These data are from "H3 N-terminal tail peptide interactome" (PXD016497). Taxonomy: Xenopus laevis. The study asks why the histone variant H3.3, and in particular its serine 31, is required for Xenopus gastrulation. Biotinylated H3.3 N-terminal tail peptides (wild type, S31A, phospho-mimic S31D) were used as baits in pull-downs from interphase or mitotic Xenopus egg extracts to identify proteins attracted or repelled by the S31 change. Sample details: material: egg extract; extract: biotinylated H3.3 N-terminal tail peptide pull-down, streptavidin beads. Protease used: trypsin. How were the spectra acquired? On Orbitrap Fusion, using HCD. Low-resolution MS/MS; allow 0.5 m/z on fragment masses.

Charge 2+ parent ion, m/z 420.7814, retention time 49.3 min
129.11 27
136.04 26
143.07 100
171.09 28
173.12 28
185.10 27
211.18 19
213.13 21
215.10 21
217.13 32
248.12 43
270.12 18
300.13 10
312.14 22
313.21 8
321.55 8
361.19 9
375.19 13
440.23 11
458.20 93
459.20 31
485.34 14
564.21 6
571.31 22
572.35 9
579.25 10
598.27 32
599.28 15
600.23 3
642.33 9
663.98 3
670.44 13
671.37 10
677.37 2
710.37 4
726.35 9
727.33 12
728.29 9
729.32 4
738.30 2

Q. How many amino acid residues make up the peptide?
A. 8 residues long.

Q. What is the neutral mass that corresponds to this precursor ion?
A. Mass (neutral) 839.548 Da, computed as (m/z − 1.00728) × 2.

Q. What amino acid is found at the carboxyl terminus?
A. It is lysine (K).

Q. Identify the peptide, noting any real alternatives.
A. GLVIPLTK - 0.99

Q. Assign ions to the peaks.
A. [(129.11, "y1-H2O"), (143.07, "a2"), (171.09, "b2"), (248.12, "y2"), (270.12, "b3"), (361.19, "y3"), (440.23, "y4-H2O"), (458.20, "y4"), (459.20, "y4+i"), (571.31, "y5"), (572.35, "y5+i"), (670.44, "y6"), (677.37, "b7-NH3")]

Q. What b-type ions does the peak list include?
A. b2 and b3.

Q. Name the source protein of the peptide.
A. Alpha-aminoadipic semialdehyde synthase, mitochondrial (XELAEV_18017664mg, A0A974HSU5), residues 978 to 985; it is shared, with other genes numbering 1.

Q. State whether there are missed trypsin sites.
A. No missed cleavages.